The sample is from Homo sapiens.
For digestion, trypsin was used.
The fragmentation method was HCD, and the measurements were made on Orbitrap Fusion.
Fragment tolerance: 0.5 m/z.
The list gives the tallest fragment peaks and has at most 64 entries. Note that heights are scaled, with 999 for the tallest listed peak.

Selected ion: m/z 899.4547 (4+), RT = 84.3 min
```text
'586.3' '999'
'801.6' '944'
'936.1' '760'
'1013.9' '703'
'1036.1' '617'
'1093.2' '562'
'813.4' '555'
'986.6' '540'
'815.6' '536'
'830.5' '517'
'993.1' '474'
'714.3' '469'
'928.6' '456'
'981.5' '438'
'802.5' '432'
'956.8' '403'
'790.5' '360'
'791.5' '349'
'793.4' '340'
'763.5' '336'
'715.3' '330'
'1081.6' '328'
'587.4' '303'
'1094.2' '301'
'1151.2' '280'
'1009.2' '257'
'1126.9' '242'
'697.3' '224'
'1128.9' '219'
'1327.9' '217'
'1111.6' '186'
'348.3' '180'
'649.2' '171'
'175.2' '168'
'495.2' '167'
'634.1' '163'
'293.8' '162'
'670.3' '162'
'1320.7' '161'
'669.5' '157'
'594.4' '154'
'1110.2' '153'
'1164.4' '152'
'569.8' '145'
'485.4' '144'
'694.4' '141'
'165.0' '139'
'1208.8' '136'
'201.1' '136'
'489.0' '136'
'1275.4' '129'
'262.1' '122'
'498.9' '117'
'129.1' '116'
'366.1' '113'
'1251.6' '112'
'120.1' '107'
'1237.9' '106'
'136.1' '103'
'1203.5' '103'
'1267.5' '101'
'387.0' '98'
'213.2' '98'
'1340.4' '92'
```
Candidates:
- M(+15.99)AEIGEHVAPSEAANSLEQAQAAAERLGYPVLVR at M+1: about even, 50%
Observed mass: 3593.790 Da (M+1 peak)
What each peak is:
m/z 120.1: a1+
m/z 136.1: immonium Y
m/z 175.2: y1+
m/z 201.1: b2-H2O+
m/z 348.3: b3+
m/z 387.0: y3+
m/z 569.8: b11++
m/z 634.1: b12++
m/z 936.1: y17++
m/z 1036.1: y19++
m/z 1081.6: b21-H2O++
m/z 1093.2: y20++
m/z 1128.9: y21++
m/z 1164.4: y22++
m/z 1267.5: b12+
m/z 1320.7: y25++ or b13-H2O+